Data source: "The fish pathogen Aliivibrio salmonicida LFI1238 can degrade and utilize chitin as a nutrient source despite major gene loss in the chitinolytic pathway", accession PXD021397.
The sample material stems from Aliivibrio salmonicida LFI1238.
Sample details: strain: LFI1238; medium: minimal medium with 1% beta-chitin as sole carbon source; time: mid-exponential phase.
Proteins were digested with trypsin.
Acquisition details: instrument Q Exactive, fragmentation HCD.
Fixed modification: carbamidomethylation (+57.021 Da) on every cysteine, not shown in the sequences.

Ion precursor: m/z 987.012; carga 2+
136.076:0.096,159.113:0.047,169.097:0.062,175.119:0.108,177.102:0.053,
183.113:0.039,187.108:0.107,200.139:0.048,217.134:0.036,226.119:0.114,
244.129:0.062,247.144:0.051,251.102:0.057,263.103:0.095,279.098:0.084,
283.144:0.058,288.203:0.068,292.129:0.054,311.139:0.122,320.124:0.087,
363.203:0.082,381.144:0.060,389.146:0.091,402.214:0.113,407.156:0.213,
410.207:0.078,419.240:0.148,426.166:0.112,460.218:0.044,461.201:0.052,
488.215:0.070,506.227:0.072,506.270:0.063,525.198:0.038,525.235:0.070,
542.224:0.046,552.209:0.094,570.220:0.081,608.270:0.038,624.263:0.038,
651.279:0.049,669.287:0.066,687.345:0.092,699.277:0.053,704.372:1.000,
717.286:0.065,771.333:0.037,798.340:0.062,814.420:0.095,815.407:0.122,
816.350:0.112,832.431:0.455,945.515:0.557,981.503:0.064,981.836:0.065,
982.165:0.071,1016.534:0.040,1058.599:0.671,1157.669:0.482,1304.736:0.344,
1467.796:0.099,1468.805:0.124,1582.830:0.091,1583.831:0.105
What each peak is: 704.372 -> y6, 1058.599 -> y9, 945.515 -> y8, 1157.669 -> y10, 832.431 -> y7, 1304.736 -> y11, 407.156 -> SGFD internal, 419.240 -> y3, 1468.805 -> y12 13C, 815.407 -> y7-NH3, 311.139 -> YF internal, 226.119 -> b3-H2O, 402.214 -> y3-NH3, 816.350 -> b7, 426.166 -> FDY internal, 175.119 -> y1, 187.108 -> b2, 1583.831 -> y13 13C, 1467.796 -> y12, 136.076 -> Imm-Y, 814.420 -> y7-H2O, 263.103 -> FD internal, 687.345 -> y6-NH3, 1582.830 -> y13, 320.124 -> GFD internal, 279.098 -> DY internal, 410.207 -> YFV internal, 506.227 -> b5, 525.235 -> DYFV internal, 488.215 -> b5-H2O, 669.287 -> b6, 506.270 -> y4, 798.340 -> b7-H2O, 169.097 -> b2-H2O, 244.129 -> b3, 283.144 -> YF-CO internal, 251.102 -> DY-CO internal, 292.129 -> SGF internal, 247.144 -> FV internal, 651.279 -> b6-H2O, 159.113 -> a2
First choice: VSGFDYFVLLQPTSPFR
Probability correct: 99%
Formula: C95H137N21O25 | Monoisotopic mass: 1972.0094 Da | Bonds covered: 13 of 16 | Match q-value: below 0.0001 | Source protein: N-acylneuraminate cytidylyltransferase (neuA, B6EHC0) | Residues: 93-109